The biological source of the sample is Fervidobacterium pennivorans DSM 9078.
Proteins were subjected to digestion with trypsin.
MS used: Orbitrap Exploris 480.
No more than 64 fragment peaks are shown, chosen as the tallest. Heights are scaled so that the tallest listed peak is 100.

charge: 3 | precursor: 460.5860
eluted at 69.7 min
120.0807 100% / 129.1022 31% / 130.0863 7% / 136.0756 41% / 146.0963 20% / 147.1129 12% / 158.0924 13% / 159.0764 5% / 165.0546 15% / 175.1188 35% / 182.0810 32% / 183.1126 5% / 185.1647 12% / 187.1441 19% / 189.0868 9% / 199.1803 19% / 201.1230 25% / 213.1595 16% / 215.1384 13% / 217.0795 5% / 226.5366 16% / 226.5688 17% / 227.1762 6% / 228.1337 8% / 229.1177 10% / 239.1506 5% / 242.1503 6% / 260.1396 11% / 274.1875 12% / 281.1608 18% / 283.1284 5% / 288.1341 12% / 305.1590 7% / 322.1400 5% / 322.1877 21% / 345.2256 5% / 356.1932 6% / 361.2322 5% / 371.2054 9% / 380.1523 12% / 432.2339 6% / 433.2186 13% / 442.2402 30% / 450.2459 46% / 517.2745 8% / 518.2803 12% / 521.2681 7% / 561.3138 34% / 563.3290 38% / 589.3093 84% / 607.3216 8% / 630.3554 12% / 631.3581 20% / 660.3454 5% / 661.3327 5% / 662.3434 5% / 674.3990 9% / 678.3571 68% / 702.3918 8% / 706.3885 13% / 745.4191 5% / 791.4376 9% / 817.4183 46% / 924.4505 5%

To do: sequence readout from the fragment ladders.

The 3+ precursor ion, m/z 460.5860, has neutral mass 1378.736 Da.

Take water plus a proton (19.018) as the start and read the y series from the C-terminus:
y1 175.1188: +156.1010 = R
y2 322.1877: +147.0689 = F
y3 450.2459: +128.0582 = Q
y4 563.3290: +113.0831 = L/I
y5 678.3571: +115.0281 = D
y6 791.4376: +113.0805 = L/I
From the last y ion to the intact peptide (MH+): 588.31 = a gap, left open

b ladder (N-terminus first), start = proton (1.007):
b 371.2054: +370.1981 = a gap, left open
b 442.2402: +71.0348 = A
b 589.3093: +147.0691 = F
b 702.3918: +113.0825 = L/I
b 817.4183: +115.0265 = D

From these steps alone: [370.1981]AFLDLQFR. Each L may be isoleucine.

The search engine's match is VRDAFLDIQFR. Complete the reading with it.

370.1981 Da is VRD, whose residues add up to 370.196.
Whole peptide: calculated 1378.736 Da, measured 1378.736.

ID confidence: 99%
Peak assignments: y1 at 175.12 | y2 at 322.19 | y3 at 450.25 | y4 at 563.33 | y5 at 678.36 | y6 at 791.44 | b3 at 371.21 | b4 at 442.24 | b5 at 589.31 | b6 at 702.39 | b7 at 817.42 | y1-17 at 158.09 | y2-17 at 305.16 | y3-18 at 432.23 | y3-17 at 433.22 | y5-18 at 660.35 | y5-17 at 661.33 | b2-17 at 239.15 | b2-17^2 at 120.08 | b9-17^2 at 521.27 | a5 at 561.31 | a6 at 674.40 | int LD-28 at 201.12 | int LD at 229.12 | int IQ at 242.15